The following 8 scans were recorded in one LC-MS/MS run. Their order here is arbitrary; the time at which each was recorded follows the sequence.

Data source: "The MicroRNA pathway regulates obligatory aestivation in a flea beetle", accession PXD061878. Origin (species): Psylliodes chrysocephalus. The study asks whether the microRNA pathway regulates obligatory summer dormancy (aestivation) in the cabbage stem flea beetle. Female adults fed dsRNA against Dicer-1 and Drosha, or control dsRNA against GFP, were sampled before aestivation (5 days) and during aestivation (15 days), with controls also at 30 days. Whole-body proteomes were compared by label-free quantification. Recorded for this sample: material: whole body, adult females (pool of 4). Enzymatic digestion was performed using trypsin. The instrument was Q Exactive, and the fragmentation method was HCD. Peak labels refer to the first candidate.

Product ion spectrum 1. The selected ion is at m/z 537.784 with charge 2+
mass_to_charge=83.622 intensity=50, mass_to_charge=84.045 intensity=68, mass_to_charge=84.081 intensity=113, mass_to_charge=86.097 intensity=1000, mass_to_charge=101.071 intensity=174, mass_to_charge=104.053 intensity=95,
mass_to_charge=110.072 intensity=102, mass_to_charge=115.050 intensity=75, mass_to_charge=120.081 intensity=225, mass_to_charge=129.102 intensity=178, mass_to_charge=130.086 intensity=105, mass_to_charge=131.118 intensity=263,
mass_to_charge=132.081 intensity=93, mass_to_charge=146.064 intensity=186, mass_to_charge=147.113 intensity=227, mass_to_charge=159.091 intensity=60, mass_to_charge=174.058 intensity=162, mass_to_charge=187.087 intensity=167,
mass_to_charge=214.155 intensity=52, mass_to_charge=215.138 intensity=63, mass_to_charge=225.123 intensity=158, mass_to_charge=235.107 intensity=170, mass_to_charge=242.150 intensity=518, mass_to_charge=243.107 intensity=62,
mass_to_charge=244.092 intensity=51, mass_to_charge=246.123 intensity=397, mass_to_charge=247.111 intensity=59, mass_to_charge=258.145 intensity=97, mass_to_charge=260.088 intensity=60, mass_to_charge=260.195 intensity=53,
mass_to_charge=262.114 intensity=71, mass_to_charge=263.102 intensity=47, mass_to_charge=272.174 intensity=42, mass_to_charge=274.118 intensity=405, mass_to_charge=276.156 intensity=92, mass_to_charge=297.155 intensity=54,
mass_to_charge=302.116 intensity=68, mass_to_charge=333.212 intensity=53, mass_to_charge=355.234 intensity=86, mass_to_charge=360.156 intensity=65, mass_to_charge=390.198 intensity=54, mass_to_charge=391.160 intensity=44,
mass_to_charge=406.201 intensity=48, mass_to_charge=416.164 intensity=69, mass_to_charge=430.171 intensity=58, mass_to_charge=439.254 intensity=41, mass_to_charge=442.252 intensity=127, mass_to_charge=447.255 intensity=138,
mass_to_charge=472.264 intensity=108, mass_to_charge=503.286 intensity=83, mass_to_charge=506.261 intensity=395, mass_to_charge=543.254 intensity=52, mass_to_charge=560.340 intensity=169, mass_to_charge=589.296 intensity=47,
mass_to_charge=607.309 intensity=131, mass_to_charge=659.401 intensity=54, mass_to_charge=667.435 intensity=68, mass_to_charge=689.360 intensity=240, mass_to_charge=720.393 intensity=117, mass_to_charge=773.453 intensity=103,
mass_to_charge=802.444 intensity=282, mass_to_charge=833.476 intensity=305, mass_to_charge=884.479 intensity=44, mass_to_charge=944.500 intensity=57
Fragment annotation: Imm-Q-NH3 = 84.045, Imm-K-NH3 = 84.081, Imm-L/I = 86.097, Imm-Q = 101.071, Imm-M = 104.053, y(1)-H2O = 129.102, y(1)-NH3 = 130.086, a(1) = 146.064, y(1) = 147.113, b(1) = 174.058, a(2) = 274.118, b(2) = 302.116, y(3) = 333.212, b(3) = 416.164, y(8)-H2O(2+) = 442.252, y(4) = 447.255, y(5) = 560.340, y(7) = 773.453, y(8)-NH3 = 884.479
Ranking:
* [Acetyl]-MQNVINSVK	confident
Probable co-eluting peptide: LQLLTPFDK, 2+, precursor 537.81. Ions: b(2) = 242.150, b(3) = 355.234, y(4) = 506.261, y(5) = 607.309, y(6) = 720.393, y(7) = 833.476
RT: 54.4 min

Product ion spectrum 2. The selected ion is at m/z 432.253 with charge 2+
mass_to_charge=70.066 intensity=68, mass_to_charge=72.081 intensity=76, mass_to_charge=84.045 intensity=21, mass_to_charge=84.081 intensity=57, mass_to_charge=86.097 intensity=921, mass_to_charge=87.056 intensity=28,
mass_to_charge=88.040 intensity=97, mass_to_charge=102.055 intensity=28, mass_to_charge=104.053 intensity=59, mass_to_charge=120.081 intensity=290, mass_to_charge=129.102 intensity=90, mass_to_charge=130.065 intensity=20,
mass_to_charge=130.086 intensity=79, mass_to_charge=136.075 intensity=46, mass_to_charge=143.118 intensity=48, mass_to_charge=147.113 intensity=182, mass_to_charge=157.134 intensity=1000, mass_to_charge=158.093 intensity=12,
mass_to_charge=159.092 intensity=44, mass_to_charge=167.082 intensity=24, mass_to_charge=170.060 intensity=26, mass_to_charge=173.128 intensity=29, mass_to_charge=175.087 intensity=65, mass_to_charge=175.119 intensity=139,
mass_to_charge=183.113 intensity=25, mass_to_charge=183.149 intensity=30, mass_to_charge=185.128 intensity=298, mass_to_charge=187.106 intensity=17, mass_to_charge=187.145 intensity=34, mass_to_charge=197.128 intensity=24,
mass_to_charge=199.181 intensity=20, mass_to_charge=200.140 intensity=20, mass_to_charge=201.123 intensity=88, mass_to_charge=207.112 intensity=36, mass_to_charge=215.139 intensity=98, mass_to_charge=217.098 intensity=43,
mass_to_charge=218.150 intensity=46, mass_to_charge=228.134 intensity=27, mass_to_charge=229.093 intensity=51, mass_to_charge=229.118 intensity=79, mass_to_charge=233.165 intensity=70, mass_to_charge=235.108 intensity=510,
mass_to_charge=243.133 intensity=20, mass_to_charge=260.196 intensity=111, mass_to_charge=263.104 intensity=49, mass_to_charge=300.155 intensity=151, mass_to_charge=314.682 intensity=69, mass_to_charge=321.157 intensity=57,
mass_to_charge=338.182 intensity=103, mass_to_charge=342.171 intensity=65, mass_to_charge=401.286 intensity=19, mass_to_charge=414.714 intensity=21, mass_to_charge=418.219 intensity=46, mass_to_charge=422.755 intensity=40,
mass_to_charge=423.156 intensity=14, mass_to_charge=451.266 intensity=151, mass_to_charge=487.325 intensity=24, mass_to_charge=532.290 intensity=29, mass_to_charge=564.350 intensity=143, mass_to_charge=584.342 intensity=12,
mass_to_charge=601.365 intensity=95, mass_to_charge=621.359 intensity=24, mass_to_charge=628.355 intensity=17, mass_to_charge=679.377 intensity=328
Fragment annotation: Imm-L/I = 86.097, Imm-D = 88.040, Imm-Y = 136.075, a(2) = 157.134, y(1)-NH3 = 158.093, y(1) = 175.119, b(2) = 185.128, int(LD-CO) = 201.123, int(LD) = 229.118, b(3) = 300.155, y(2)-NH3 = 321.157, y(2) = 338.182, y(3) = 451.266, y(4) = 564.350, y(5) = 679.377
Ranking:
* ALDLIYR	confident
RT: 37.6 min

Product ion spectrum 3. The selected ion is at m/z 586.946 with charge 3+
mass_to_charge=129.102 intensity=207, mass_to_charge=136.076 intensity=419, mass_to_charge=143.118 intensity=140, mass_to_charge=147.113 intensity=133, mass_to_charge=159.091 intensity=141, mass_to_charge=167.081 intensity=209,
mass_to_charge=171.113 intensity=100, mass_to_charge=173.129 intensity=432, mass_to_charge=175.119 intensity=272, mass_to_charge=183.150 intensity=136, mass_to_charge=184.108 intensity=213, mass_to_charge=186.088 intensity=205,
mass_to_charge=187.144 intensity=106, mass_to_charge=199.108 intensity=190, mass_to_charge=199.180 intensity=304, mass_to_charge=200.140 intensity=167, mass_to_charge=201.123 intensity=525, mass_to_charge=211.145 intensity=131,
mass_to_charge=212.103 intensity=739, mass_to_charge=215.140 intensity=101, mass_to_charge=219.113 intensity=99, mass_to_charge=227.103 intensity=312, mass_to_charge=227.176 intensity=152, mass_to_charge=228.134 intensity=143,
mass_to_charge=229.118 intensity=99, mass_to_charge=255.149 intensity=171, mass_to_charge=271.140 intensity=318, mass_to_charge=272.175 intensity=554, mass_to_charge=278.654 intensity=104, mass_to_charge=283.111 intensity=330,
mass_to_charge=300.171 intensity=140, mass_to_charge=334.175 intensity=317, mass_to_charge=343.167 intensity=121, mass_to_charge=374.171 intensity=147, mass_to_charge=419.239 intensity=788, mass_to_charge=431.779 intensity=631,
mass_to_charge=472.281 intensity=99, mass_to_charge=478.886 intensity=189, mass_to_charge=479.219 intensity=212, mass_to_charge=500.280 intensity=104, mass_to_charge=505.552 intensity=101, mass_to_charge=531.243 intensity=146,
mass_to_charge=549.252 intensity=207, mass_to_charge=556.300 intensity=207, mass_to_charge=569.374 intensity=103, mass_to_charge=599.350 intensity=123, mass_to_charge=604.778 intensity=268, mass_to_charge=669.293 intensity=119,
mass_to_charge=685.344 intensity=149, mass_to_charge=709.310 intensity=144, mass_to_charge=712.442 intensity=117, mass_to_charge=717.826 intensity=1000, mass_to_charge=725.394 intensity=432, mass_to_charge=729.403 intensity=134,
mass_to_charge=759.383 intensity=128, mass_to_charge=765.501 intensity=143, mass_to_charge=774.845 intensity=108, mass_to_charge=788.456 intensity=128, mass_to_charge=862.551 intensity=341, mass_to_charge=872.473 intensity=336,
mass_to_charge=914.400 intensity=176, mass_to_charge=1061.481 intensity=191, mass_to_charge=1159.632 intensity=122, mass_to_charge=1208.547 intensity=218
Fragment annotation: y(1) = 175.119, a(2) = 183.150, b(2) = 211.145, y(4)(2+) = 278.654, int(PEF) = 374.171, y(3) = 419.239, y(11)(3+) = 478.886, y(11)(3+) M+1 = 479.219, y(8)(2+) = 531.243, y(13)(3+) = 549.252, y(4) = 556.300, y(9)(2+) = 604.778, y(10)(2+) = 669.293, y(5) = 685.344, y(11)-NH3(2+) = 709.310, y(11)(2+) = 717.826, y(12)(2+) = 774.845, y(7) = 914.400, y(8) = 1061.481, y(9) = 1208.547
Ranking:
* IPNPEFFNDEHPFR	confident
RT: 45.9 min

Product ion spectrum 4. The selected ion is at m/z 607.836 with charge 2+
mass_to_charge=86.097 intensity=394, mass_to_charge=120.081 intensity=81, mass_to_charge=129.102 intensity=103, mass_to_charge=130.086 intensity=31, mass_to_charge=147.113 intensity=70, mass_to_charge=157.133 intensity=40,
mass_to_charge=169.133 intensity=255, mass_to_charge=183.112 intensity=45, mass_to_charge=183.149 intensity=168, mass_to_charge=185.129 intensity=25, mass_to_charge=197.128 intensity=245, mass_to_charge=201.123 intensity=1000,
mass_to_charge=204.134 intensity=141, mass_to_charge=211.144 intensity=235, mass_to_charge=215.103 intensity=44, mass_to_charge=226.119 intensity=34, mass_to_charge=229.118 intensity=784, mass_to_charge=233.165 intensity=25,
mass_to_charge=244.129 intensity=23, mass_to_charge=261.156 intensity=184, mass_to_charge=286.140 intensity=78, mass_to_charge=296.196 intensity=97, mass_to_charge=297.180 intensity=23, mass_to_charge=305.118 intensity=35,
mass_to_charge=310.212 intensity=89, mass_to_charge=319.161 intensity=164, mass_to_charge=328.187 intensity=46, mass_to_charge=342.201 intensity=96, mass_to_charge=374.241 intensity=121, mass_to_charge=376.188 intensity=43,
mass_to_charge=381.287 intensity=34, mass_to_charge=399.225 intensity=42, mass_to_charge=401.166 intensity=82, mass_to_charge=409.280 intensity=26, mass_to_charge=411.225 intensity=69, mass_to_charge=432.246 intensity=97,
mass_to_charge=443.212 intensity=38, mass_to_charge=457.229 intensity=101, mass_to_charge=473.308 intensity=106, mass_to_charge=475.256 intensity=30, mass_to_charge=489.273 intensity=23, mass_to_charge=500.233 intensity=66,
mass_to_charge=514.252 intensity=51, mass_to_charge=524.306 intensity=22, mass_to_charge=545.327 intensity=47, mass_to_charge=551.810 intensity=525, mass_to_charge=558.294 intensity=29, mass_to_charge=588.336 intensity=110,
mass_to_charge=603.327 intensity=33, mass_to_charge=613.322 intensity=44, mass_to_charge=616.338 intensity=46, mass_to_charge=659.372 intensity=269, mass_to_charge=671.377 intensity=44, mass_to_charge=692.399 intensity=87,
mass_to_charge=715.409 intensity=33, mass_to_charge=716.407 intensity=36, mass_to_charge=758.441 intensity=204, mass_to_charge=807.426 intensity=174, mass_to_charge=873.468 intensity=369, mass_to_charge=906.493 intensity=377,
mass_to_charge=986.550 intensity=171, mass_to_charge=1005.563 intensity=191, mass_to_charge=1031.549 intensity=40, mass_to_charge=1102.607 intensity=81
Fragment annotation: Imm-L/I = 86.097, y(1)-H2O = 129.102, y(1)-NH3 = 130.086, y(1) = 147.113, a(2) = 201.123, int(DV) = 215.103, b(2) = 229.118, y(2)-NH3 = 244.129, y(2) = 261.156, int(DVA) = 286.140, int(LDV) = 328.187, b(3) = 342.201, y(3) = 374.241, int(LDVA) = 399.225, int(DVAD) = 401.166, b(4) = 457.229, y(4) = 473.308, y(5) = 588.336, y(6) = 659.372, y(7) = 758.441, y(8) = 873.468, y(9) = 986.550
Ranking:
* DLLDVADVLNK	confident
RT: 74.9 min

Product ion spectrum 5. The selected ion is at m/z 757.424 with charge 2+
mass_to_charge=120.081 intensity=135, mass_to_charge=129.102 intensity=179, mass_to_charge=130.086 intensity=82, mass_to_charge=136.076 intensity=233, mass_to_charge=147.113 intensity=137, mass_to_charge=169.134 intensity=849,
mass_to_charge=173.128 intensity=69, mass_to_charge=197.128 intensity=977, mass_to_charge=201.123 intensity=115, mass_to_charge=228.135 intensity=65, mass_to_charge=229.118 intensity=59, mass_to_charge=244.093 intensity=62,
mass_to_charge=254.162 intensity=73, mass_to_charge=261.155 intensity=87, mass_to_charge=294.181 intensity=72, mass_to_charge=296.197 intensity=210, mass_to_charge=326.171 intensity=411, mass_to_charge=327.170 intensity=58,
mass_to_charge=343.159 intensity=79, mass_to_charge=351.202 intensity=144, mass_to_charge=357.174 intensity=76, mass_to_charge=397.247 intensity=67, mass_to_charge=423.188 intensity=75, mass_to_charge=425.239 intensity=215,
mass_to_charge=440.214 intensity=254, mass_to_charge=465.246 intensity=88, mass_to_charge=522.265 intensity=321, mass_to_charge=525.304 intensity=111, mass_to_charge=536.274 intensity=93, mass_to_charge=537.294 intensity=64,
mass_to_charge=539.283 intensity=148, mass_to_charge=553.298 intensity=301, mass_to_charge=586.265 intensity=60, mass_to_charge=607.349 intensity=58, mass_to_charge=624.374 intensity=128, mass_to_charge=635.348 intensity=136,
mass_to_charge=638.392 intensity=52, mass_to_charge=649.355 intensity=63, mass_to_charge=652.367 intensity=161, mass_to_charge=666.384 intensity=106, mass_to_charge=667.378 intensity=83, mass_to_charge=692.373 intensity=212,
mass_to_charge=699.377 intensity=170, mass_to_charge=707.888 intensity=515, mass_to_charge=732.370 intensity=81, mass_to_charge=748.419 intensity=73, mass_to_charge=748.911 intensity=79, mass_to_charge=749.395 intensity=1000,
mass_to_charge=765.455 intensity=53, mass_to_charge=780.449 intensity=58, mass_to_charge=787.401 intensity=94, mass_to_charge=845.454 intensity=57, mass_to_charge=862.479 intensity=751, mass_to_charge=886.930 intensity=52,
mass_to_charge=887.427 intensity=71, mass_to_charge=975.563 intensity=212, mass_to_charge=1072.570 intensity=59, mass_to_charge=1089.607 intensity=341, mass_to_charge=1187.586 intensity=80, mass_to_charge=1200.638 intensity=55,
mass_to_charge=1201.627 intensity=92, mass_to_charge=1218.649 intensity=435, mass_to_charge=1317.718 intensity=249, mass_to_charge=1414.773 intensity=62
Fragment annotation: Imm-F = 120.081, y(1)-H2O = 129.102, y(1)-NH3 = 130.086, y(1) = 147.113, a(2) = 169.134, b(2) = 197.128, int(VE-CO) = 201.123, int(NL) = 228.135, int(VE) = 229.118, int(EN) = 244.093, y(2) = 294.181, b(3) = 296.197, int(PVE) = 326.171, int(VEN) = 343.159, y(3) = 351.202, int(ENL) = 357.174, a(4) = 397.247, b(4) = 425.239, int(PVEN) = 440.214, y(4) = 465.246, y(5) = 522.265, b(5) = 539.283, int(PVENL) = 553.298, a(6) = 624.374, y(6) = 635.348, b(6) = 652.367, int(PVENLL) = 666.384, y(7) = 692.373, y(14)-NH3(2+) = 699.377, y(14)(2+) = 707.888, y(8)-NH3 = 732.370, parent-H2O(2+) = 748.419, parent-NH3(2+) = 748.911, y(8) = 749.395, b(7) = 765.455, y(9)-NH3 = 845.454, y(9) = 862.479, y(10) = 975.563, y(11)-NH3 = 1072.570, y(11) = 1089.607, y(12)-H2O = 1200.638, y(12)-NH3 = 1201.627, y(12) = 1218.649, y(13) = 1317.718, y(14) = 1414.773
Ranking:
* VPVENLLGGLGNGFK	confident
RT: 65.4 min

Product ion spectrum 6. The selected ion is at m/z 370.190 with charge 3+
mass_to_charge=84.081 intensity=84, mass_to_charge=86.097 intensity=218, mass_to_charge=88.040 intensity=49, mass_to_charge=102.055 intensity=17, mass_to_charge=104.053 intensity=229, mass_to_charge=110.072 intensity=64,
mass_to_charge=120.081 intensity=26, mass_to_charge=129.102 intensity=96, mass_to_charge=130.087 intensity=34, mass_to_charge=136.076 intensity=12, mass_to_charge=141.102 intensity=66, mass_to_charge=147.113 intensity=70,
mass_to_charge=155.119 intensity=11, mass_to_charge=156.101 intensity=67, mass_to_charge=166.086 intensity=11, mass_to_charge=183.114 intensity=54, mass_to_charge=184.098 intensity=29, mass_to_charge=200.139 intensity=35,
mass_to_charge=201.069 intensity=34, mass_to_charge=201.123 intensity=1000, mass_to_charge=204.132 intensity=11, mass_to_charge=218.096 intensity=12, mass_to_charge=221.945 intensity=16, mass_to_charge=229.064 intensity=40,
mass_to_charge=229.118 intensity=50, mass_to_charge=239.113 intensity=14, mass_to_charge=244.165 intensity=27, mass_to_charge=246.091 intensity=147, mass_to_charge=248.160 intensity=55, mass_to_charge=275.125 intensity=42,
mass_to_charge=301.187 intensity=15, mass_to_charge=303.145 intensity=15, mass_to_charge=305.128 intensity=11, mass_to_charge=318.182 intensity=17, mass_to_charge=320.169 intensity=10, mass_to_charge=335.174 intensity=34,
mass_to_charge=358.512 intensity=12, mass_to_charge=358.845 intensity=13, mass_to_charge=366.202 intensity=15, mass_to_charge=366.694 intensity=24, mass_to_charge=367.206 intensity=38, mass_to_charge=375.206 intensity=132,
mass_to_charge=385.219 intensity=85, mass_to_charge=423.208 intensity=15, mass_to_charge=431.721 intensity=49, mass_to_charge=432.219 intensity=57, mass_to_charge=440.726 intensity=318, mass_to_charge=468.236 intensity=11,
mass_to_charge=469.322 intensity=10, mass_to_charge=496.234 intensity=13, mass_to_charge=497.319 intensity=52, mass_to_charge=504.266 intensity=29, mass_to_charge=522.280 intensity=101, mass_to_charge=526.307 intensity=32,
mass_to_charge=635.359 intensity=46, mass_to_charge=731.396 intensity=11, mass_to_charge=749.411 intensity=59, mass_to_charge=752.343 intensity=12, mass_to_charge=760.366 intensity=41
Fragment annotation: Imm-K-NH3 = 84.081, Imm-L/I = 86.097, a(1) = 88.040, Imm-M = 104.053, Imm-H = 110.072, y(1)-H2O = 129.102, y(1)-NH3 = 130.087, y(1) = 147.113, a(2) = 201.123, int(MN-CO) = 218.096, b(2) = 229.118, int(HT) = 239.113, int(MN) = 246.091, y(2) = 248.160, int(HH) = 275.125, y(5)(2+) = 318.182, y(6)-H2O(2+) = 366.202, y(6)-NH3(2+) = 366.694, y(3)-H2O = 367.206, y(6)(2+) = 375.206, y(3) = 385.219, y(7)-H2O(2+) = 431.721, y(7)(2+) = 440.726, int(MNIH) = 496.234, y(4)-H2O = 504.266, y(4) = 522.280, y(5) = 635.359, y(6)-H2O = 731.396, y(6) = 749.411
Ranking:
* DIMNIHHTK	confident
RT: 16.1 min

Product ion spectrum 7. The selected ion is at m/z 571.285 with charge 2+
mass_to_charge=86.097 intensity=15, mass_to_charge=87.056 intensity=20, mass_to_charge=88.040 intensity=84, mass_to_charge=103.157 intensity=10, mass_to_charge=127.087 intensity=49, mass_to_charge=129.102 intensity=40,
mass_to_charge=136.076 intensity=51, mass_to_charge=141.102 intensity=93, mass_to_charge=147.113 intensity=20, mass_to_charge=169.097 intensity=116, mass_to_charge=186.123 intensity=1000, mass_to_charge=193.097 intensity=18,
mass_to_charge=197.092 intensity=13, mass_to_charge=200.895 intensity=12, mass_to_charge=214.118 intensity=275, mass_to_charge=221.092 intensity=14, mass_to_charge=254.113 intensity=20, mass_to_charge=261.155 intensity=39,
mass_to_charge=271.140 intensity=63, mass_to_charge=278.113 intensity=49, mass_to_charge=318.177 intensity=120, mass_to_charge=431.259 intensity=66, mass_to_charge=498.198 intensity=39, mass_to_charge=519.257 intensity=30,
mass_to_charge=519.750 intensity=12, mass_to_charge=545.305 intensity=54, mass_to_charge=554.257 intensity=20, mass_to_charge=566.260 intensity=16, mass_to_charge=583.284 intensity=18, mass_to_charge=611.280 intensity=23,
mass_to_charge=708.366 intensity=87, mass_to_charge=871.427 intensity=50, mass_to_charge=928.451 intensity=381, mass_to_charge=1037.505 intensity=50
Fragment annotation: Imm-L/I = 86.097, a(1) = 87.056, y(1)-H2O = 129.102, Imm-Y = 136.076, y(1) = 147.113, a(2) = 186.123, int(GY-CO) = 193.097, b(2)-NH3 = 197.092, b(2) = 214.118, int(GY) = 221.092, b(3)-NH3 = 254.113, y(2) = 261.155, b(3) = 271.140, int(YN) = 278.113, y(3) = 318.177, y(4) = 431.259, int(GYYN) = 498.198, y(5) = 545.305, int(YYNI) = 554.257, y(6) = 708.366, y(7) = 871.427, y(8) = 928.451
Ranking:
* NVGYYNIGNK	confident
RT: 24.3 min

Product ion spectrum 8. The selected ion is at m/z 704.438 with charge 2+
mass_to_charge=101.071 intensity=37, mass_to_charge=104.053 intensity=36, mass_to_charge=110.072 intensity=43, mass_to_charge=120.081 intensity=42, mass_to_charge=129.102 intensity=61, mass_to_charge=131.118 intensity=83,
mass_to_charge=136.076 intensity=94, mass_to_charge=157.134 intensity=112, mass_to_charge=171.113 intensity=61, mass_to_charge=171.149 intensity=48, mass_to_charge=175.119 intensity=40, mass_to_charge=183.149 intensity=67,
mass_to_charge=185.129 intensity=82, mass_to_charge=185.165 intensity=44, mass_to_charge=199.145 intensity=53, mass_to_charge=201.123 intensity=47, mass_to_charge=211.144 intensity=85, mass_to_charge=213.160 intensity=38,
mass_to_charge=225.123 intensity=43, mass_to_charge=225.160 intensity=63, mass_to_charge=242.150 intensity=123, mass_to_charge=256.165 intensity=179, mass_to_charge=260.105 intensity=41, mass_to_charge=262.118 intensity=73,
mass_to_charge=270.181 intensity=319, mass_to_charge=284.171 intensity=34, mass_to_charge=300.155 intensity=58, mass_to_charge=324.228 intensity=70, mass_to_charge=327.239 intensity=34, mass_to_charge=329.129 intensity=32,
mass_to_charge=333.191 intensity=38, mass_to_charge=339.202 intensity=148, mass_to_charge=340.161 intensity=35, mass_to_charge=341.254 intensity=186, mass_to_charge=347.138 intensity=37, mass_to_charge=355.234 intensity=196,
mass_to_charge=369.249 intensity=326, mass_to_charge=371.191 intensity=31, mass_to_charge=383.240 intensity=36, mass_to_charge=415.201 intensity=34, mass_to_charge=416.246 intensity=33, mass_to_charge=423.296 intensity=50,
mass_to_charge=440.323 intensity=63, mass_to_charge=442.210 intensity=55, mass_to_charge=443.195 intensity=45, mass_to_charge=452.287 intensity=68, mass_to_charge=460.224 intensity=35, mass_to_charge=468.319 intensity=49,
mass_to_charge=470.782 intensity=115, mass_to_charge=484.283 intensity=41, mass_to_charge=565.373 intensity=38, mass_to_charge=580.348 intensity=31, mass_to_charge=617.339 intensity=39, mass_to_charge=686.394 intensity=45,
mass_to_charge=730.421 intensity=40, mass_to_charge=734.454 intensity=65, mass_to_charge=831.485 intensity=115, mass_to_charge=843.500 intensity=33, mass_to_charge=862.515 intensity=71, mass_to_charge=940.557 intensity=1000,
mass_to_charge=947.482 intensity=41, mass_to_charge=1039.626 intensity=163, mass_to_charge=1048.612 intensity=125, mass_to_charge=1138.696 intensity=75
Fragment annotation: b(2) = 171.113, int(VV-CO) = 171.149, y(1) = 175.119, int(PL-CO) = 183.149, int(VV) = 199.145, int(PL) = 211.144, int(GVV) = 256.165, b(3) = 270.181, int(PLI) = 324.228, a(4) = 341.254, int(GVVV) = 355.234, b(4) = 369.249, int(VPLI) = 423.296, a(5) = 440.323, b(5) = 468.319, y(8)(2+) = 470.782, b(6) = 565.373, y(5) = 617.339, y(6) = 730.421, y(7) = 843.500, y(8) = 940.557, y(9) = 1039.626, y(10) = 1138.696
Ranking:
* IGVVVPLINTNLR	confident
RT: 65.1 min